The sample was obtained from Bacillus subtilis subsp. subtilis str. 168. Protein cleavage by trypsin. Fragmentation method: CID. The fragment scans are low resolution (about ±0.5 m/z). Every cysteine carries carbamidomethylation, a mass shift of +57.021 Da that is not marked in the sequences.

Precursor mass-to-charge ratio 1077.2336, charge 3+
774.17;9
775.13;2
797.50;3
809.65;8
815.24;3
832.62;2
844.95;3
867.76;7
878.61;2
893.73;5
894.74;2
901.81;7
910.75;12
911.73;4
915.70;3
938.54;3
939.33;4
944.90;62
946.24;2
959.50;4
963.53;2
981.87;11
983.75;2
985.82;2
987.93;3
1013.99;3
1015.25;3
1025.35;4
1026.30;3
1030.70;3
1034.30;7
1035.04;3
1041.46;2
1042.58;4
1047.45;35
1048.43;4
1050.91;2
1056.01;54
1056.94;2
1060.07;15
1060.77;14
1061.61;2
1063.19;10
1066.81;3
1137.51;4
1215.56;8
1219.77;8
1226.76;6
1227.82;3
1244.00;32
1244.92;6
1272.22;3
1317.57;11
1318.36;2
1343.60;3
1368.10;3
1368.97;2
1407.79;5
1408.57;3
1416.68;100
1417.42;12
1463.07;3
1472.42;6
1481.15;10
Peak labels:
y25++ 1416.68
y25+++ 944.90
y22++ 1244.00
y23++ 1317.57
y26++ 1481.15
y12++ 774.17
y13++ 809.65
y21++ 1215.56
y14++ 844.95
y7 915.70
Suggested sequence: [+43.0058]-LLEPTFGGVNLEDIAAPNCFIIEERLKK
Assignment confidence: 0.35
Could also be: none in contention
Precursor neutral mass: 3228.679 Da